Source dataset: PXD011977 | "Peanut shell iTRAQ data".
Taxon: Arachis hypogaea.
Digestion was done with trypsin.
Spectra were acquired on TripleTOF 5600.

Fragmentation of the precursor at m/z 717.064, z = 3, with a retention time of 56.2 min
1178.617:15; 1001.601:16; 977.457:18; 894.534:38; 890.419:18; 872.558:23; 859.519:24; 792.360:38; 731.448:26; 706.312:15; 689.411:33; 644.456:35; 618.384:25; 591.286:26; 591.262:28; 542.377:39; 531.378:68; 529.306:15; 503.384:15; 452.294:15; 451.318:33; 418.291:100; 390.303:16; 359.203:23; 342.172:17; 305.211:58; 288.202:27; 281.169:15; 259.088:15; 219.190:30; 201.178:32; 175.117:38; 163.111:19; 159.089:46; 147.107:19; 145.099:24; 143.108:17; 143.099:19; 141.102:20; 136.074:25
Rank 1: (+304.21)-LAEALGLPFEFQAVPSR [highly likely]
Modifications: an iTRAQ 8-plex tag on the N-terminus
Elemental formula: C93[13C]7H157N24[15N]O27
Bonds covered: 7 of 16
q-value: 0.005
From protein: Uncharacterized protein (Ahy_A08g038132, A0A445BSP5)
Protein positions: 415-431
Neutral mass: 2148.170 Da
Stretches of unproven order: A2-E3, L5-G6, L7-Q12, A13-V14, P15-S16
Fragment annotation:
175.117  y1
305.211  cleaved tag
342.172  y3-NH3
359.203  y3
390.303  a1
418.291  b1
529.306  y5
618.384  b3
689.411  b4
859.519  b6